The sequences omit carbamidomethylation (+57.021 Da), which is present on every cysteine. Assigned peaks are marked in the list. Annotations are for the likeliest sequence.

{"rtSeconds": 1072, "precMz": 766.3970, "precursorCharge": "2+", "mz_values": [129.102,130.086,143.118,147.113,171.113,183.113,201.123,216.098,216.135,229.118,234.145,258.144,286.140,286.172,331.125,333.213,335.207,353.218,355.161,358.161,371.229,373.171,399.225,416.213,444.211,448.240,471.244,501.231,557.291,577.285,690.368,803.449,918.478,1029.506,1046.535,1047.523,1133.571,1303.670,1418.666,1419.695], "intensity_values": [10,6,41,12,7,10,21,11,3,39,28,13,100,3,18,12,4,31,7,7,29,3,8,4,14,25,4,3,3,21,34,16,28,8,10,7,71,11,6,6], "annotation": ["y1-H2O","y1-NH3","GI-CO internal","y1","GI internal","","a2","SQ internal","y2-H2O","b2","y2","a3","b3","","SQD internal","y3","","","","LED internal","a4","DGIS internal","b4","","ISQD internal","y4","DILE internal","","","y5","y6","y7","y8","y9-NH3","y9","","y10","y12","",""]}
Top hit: IDGISQDILEDVSK (0.99)
Chemical formula: C65H110N16O26 | Calculated monoisotopic mass: 1530.7777 Da | Precursor error: +1.1 ppm | Matched intensity: 88% | Measured neutral mass: 1530.779 Da

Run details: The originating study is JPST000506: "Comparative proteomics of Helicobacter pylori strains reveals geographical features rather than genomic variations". Sample details: organism: Helicobacter pylori. Enzyme: trypsin.